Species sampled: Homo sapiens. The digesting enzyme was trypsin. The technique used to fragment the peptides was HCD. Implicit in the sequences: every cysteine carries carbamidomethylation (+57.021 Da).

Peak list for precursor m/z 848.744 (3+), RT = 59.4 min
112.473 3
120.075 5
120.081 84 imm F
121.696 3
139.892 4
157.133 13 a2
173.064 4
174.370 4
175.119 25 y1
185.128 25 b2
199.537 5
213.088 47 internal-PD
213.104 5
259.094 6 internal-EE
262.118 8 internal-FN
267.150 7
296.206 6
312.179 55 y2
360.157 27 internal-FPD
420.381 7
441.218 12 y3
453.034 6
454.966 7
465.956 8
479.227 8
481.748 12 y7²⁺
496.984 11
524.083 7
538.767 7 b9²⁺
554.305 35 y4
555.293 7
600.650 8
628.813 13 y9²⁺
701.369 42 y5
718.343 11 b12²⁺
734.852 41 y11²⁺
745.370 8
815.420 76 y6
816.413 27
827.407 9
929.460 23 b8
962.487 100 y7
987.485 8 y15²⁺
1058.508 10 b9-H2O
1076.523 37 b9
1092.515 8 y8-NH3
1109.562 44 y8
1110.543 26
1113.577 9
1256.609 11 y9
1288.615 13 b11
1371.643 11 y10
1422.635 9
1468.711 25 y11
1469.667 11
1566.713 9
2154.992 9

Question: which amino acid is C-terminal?
It is arginine (R).

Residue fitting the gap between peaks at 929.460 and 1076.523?
gap=147.063; residue=phenylalanine (F); residue mass=147.068

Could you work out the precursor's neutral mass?
2543.210 Da; that is (m/z − 1.00728) times 3.

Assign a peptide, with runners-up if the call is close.
LAEEQKETFPDFFFNFLEHR, high

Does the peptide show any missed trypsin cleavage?
1: after K6.

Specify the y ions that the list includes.
y1, y2, y3, y4, y5, y6, y7, y8, y9, y10, y11 and y15.

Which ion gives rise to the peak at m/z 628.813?
mz=628.813; ion=y9²⁺; description=the last 9 residues (FFFNFLEHR), charge 2+

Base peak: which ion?
It is y7 at m/z 962.487: the last 7 residues (FNFLEHR), charge 1+.